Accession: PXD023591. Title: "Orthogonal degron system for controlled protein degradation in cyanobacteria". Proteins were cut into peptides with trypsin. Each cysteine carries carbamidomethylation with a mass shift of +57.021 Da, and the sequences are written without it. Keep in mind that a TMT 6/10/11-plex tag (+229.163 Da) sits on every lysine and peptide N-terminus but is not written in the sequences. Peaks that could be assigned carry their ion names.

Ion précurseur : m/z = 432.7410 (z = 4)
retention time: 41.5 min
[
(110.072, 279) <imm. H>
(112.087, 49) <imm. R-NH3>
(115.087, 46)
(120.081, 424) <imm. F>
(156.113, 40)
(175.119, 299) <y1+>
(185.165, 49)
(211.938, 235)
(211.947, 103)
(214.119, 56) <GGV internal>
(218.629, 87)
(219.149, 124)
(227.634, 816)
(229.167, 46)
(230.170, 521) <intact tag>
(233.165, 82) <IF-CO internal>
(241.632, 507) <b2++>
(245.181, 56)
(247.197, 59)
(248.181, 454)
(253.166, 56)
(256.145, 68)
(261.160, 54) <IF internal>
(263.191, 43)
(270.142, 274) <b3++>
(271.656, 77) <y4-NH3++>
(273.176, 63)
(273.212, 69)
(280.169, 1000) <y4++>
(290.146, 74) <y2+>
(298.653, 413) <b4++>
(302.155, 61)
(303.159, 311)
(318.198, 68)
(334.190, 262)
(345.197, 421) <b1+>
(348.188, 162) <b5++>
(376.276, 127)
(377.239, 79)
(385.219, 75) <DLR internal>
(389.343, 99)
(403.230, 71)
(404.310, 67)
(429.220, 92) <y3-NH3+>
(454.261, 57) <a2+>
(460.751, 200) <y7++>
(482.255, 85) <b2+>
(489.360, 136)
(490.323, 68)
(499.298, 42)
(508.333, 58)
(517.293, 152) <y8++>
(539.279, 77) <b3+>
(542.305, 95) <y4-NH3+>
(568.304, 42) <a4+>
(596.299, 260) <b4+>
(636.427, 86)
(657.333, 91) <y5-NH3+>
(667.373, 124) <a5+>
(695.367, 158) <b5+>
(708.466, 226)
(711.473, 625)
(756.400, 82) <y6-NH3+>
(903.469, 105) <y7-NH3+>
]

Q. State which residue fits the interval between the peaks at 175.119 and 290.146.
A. Observed difference: 115.027. Matching residue: aspartate (D). Residue mass: 115.027.

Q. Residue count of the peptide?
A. Number of residues: 13.

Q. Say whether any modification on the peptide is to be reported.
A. Modifications to report: none.

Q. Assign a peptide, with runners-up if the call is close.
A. DHGGVIFVDLRDR
Confidence in the match: 0.99

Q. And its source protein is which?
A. Aspartate--tRNA(Asp/Asn) ligase (aspS, Q31NM6), residues 29 to 41; number of other genes with the same peptide: 1.

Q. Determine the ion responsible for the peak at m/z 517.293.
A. Ion y8++ is the peak at m/z 517.293: the last 8 residues (IFVDLRDR), charge 2+.

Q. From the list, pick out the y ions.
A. y1, y2, y4, y7 and y8.

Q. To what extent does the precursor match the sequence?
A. Calc. m/z 432.7402, error +1.8 ppm.